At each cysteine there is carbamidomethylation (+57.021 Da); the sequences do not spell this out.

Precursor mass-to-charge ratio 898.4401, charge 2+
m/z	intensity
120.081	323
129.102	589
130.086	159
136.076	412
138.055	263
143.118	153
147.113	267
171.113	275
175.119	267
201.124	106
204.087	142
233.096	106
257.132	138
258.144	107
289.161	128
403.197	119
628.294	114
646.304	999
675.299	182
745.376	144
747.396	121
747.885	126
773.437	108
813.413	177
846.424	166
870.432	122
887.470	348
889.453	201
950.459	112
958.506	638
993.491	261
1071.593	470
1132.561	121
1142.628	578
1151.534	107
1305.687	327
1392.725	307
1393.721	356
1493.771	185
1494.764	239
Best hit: [Gln->pyro-Glu]-QFLSDTKFTVPGSEEK, probability 0.90
Modifications: cyclisation to pyroglutamate on the N-terminus
Error: -1.1 ppm
Explained intensity: 35%
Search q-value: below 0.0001
Protein: Apolipoprotein Ba (apoba, A0A8C4DSJ0)
Location: 4172-4187
Taxon: Dicentrarchus labrax
Neutral mass: 1794.866 Da
Stretches of unproven order: Q1-T6, P11-E15
Marked peaks:
120.081	323	F immonium
129.102	589	y1-H2O
130.086	159	y1-NH3
136.076	412	unassigned
138.055	263	unassigned
143.118	153	unassigned
147.113	267	y1
171.113	275	unassigned
175.119	267	unassigned
201.124	106	unassigned
204.087	142	unassigned
233.096	106	unassigned
257.132	138	unassigned
258.144	107	y2-H2O
289.161	128	unassigned
403.197	119	unassigned
628.294	114	y6-H2O
646.304	999	y6
675.299	182	b6
745.376	144	y7
747.396	121	unassigned
747.885	126	unassigned
773.437	108	unassigned
813.413	177	unassigned
846.424	166	y8
870.432	122	unassigned
887.470	348	unassigned
889.453	201	unassigned
950.459	112	b8
958.506	638	unassigned
993.491	261	y9
1071.593	470	unassigned
1132.561	121	b10-H2O
1142.628	578	unassigned
1151.534	107	unassigned
1305.687	327	unassigned
1392.725	307	unassigned
1393.721	356	unassigned
1493.771	185	unassigned
1494.764	239	unassigned

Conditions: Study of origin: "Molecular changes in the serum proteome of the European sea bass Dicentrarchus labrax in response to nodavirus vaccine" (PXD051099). Origin (species): Dicentrarchus labrax. Enzyme used for proteolysis: trypsin. The mass spectrometer was Orbitrap Exploris 480.